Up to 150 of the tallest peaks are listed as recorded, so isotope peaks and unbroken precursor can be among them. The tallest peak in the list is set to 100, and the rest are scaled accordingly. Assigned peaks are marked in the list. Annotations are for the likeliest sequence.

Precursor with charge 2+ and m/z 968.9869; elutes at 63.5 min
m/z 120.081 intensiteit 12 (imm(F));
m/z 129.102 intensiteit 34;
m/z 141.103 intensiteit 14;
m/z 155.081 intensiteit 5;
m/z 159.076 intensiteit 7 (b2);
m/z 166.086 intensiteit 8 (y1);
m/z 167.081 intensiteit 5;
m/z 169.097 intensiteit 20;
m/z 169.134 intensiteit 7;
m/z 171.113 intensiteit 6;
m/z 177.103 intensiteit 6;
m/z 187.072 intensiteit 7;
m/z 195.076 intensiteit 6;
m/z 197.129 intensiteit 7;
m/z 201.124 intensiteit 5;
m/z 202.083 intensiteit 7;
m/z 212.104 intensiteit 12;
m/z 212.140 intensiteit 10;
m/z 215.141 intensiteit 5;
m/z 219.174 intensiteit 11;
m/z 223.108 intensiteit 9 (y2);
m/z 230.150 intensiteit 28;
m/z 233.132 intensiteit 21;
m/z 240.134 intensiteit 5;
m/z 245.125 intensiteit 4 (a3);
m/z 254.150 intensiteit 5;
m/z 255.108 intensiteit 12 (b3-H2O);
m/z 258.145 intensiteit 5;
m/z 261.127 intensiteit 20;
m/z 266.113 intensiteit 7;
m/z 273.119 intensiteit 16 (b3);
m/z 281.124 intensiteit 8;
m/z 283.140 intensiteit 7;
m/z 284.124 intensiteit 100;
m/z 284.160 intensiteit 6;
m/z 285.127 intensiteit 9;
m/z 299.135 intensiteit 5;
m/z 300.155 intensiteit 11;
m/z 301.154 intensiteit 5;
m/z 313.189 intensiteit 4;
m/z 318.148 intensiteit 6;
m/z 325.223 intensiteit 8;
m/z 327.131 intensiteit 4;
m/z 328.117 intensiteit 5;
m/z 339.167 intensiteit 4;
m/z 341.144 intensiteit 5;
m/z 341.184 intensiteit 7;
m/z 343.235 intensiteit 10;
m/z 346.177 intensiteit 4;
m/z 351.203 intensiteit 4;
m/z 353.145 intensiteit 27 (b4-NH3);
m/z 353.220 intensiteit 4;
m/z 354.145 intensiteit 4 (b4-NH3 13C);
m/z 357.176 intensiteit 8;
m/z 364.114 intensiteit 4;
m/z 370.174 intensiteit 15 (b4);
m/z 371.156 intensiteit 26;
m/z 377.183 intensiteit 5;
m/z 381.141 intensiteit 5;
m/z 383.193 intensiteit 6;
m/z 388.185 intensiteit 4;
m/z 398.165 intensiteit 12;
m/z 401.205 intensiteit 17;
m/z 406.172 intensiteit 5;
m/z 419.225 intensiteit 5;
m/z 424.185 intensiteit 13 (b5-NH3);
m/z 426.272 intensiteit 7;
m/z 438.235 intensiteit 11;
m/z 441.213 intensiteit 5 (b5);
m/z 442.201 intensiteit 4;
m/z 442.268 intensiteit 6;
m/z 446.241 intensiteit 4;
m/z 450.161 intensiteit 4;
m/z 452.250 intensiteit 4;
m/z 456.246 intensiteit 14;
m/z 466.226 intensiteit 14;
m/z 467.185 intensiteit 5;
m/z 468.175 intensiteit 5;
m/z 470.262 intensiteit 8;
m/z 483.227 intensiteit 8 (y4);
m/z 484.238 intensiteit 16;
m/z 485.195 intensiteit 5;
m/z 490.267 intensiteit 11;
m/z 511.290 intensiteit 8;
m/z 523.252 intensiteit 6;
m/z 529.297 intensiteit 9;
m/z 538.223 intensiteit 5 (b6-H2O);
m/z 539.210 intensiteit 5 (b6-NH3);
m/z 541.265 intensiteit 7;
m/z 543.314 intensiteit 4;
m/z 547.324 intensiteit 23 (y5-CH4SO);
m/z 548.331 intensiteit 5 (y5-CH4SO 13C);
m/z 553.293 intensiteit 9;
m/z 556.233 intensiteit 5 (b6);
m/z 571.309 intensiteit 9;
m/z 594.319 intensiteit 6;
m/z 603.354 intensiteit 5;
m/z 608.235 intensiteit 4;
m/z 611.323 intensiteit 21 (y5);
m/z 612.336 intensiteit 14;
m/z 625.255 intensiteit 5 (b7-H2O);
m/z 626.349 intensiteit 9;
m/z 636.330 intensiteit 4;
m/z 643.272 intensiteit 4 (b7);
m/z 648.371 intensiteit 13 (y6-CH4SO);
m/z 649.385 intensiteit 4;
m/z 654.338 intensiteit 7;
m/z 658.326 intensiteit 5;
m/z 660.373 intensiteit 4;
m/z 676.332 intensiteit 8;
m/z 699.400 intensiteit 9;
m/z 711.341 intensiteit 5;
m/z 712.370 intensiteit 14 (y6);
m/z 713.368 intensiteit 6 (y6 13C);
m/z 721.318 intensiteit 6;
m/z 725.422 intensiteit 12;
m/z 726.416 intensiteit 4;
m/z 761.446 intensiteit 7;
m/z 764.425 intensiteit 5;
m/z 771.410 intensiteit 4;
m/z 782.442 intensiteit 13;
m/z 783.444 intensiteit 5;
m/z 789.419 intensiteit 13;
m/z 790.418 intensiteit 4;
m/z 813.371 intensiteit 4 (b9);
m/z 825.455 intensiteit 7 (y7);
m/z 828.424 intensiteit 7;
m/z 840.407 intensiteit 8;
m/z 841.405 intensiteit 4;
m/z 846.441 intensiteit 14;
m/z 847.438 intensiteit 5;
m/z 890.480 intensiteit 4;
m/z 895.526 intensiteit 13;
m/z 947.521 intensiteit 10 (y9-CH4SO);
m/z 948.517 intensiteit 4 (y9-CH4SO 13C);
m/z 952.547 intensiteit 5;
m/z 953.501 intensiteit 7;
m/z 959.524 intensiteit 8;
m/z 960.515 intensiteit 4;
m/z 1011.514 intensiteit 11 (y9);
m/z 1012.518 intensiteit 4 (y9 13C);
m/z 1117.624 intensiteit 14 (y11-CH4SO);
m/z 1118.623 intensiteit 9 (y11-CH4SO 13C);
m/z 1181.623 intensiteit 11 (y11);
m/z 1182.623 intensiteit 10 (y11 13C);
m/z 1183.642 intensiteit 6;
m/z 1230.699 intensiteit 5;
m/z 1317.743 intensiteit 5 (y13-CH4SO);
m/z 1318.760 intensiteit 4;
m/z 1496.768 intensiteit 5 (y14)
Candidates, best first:
- ASNPADSLGLGELTKM(ox)LGF (99%)
Formula: C84H137N21O29S
Theoretical neutral mass: 1935.9612 Da
Precursor error: -1.0 ppm
Matched intensity: 26%
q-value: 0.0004
Termini: one end was not made by the enzyme
Order taken from the database: A1-S2, G11-E12, M16-L17

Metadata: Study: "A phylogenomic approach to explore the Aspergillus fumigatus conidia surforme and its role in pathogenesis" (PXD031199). Trypsin shaving of the conidial surface of four Aspergillus species (A. fumigatus, A. fischeri, A. oerlinghausenensis, A. lentulus) in resting and swollen (4 h germinated) conidia. The aim is to find surface proteins unique to A. fumigatus. Three biological replicates per species. The sample: material: conidial surface peptides (trypsin shaving); medium: potato dextrose agar. Digestion of the proteins employed trypsin. The mass spectrometer was Q Exactive HF.